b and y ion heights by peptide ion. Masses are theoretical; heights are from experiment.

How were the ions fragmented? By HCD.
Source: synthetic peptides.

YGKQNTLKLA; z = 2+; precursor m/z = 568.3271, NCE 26
203.139 [26] [y2] 221.092 [3] [b2] 331.234 [19] [y3] 349.187 [6] [b3] 444.318 [5] [y4]
458.285 [17] [y8^2] 467.261 [32] [b8^2] 477.246 [7] [b4] 486.795 [16] [y9^2] 523.803 [100] [b9^2]
545.366 [3] [y5] 591.289 [4] [b5] 659.409 [6] [y6] 692.336 [7] [b6] 805.420 [44] [b7]
933.515 [23] [b8] 972.584 [4] [y9]

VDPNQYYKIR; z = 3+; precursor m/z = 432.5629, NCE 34
175.119 [49] [y1] 215.103 [59] [b2] 288.203 [44] [y2] 290.184 [3] [y4^2] 371.716 [6] [y5^2]
416.298 [47] [y3] 435.745 [9] [y6^2] 492.767 [37] [y7^2] 541.293 [60] [y8^2] 579.361 [77] [y4]
598.807 [3] [y9^2] 742.425 [100] [y5] 870.483 [66] [y6] 984.526 [71] [y7]

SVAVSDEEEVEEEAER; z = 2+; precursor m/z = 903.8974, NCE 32
175.119 [11] [y1] 187.108 [55] [b2] 258.145 [100] [b3] 304.162 [4] [y2] 357.213 [11] [b4]
375.199 [13] [y3] 444.245 [3] [b5] 504.241 [11] [y4] 633.284 [16] [y5] 762.326 [30] [y6]
861.395 [24] [y7] 990.437 [23] [y8] 1119.480 [25] [y9] 1248.523 [20] [y10] 1363.550 [25] [y11]
1432.596 [6] [b13] 1450.582 [85] [y12] 1549.650 [12] [y13] 1620.687 [10] [y14]

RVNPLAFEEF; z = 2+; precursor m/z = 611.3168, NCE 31
166.086 [94] [y1] 256.177 [3] [b2] 290.682 [11] [b5^2] 295.129 [17] [y2] 326.200 [19] [b6^2]
370.220 [28] [b3] 399.735 [7] [b7^2] 424.171 [4] [y3] 464.256 [3] [b8^2] 571.240 [3] [y4]
580.357 [38] [b5] 651.394 [100] [b6] 798.462 [50] [b7] 852.414 [3] [y7] 927.505 [60] [b8]
1056.547 [36] [b9]

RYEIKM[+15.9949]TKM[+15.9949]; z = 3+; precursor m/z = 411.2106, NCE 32
166.053 [24] [y1] 294.148 [15] [y2] 320.172 [14] [b2] 335.667 [5] [y5^2] 392.209 [2] [y6^2]
395.196 [9] [y3] 449.214 [100] [b3] 533.789 [2] [b8^2] 542.231 [10] [y4] 562.298 [29] [b4]
670.326 [4] [y5] 690.393 [16] [b5]

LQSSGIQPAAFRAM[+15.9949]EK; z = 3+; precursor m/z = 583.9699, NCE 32
147.113 [10] [y1] 242.150 [61] [b2] 276.155 [2] [y2] 329.182 [8] [b3] 399.202 [1] [y6^2]
423.191 [2] [y3] 434.721 [2] [y7^2] 470.239 [2] [y8^2] 473.235 [14] [b5] 494.228 [3] [y4]
518.766 [50] [y9^2] 582.795 [19] [y10^2] 586.320 [2] [b6] 639.337 [6] [y11^2] 650.329 [4] [y5]
667.848 [18] [y12^2] 711.364 [26] [y13^2] 714.378 [3] [b7] 737.877 [2] [b14^2] 754.880 [100] [y14^2]
797.397 [6] [y6] 818.909 [6] [y15^2] 868.435 [7] [y7] 939.472 [6] [y8] 1036.524 [90] [y9]
1100.573 [5] [b11] 1164.583 [10] [y10]

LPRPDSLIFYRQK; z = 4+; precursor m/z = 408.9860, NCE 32
147.113 [7] [y1] 216.140 [1] [y3^2] 275.171 [1] [y2] 297.672 [3] [y4^2] 333.682 [5] [b6^2]
371.206 [19] [y5^2] 390.224 [2] [b7^2] 427.748 [8] [y6^2] 431.272 [9] [y3] 474.933 [2] [y11^3]
507.284 [14] [y12^3] 527.806 [1] [y8^2] 579.325 [2] [b5] 585.319 [1] [y9^2] 594.336 [45] [y4]
633.846 [1] [y10^2] 666.357 [88] [b6] 741.404 [100] [y5] 779.441 [24] [b7] 854.488 [24] [y6]
967.572 [2] [y7]

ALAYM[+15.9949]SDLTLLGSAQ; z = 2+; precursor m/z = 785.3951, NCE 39
147.076 [100] [y1] 185.128 [25] [b2] 218.114 [46] [y2] 256.166 [17] [b3] 305.146 [4] [y3]
362.167 [7] [y4] 419.229 [5] [b4] 475.251 [4] [y5] 653.296 [2] [b6] 768.323 [8] [b7]
881.407 [3] [b8] 982.455 [5] [b9] 1095.539 [2] [b10]

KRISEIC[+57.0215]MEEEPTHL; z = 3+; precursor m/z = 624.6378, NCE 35
132.102 [6] [y1] 234.134 [8] [y4^2] 269.161 [100] [y2] 285.203 [5] [b2] 307.685 [10] [b5^2]
364.227 [16] [b6^2] 370.208 [14] [y3] 398.287 [4] [b3] 444.242 [20] [b7^2] 467.261 [81] [y4]
485.319 [4] [b4] 509.762 [8] [b8^2] 574.284 [8] [b9^2] 596.304 [13] [y5] 614.362 [80] [b5]
725.346 [27] [y6] 727.446 [40] [b6] 854.389 [33] [y7] 887.477 [16] [b7] 985.430 [21] [y8]
1018.517 [9] [b8] 1145.460 [8] [y9] 1147.560 [4] [b9]

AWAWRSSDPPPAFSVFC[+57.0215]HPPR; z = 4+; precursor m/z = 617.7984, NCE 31
175.119 [12] [y1] 253.645 [5] [y4^2] 258.124 [76] [b2] 272.172 [9] [y2] 329.161 [5] [b3]
333.661 [5] [y5^2] 369.224 [91] [y3] 407.195 [10] [y6^2] 438.885 [7] [y11^3] 456.729 [5] [y7^2]
471.236 [38] [y12^3] 480.720 [4] [b8^2] 500.245 [13] [y8^2] 503.587 [31] [y13^3] 506.283 [21] [y4]
515.240 [3] [b4] 529.246 [10] [b9^2] 573.779 [22] [y9^2] 577.773 [8] [b10^2] 609.298 [13] [y10^2]
626.299 [3] [b11^2] 651.984 [2] [y17^3] 657.824 [93] [y11^2] 666.314 [26] [y5] 671.341 [3] [b5]
706.351 [100] [y12^2] 714.011 [15] [y18^3] 737.690 [70] [y19^3] 754.877 [62] [y13^2] 758.373 [2] [b6]
799.716 [3] [y20^3] 813.382 [46] [y6] 845.405 [2] [b7] 912.451 [14] [y7] 960.432 [72] [b8]
999.483 [28] [y8] 1057.485 [15] [b9] 1146.551 [16] [y9] 1147.534 [10] [b20^2] 1217.588 [9] [y10]
1314.641 [19] [y11] 1411.694 [2] [y12]

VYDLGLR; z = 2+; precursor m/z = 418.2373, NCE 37
175.119 [47] [y1] 263.139 [5] [b2] 288.203 [3] [y2] 345.224 [20] [y3] 378.166 [4] [b3]
458.309 [100] [y4] 573.336 [77] [y5] 736.399 [34] [y6]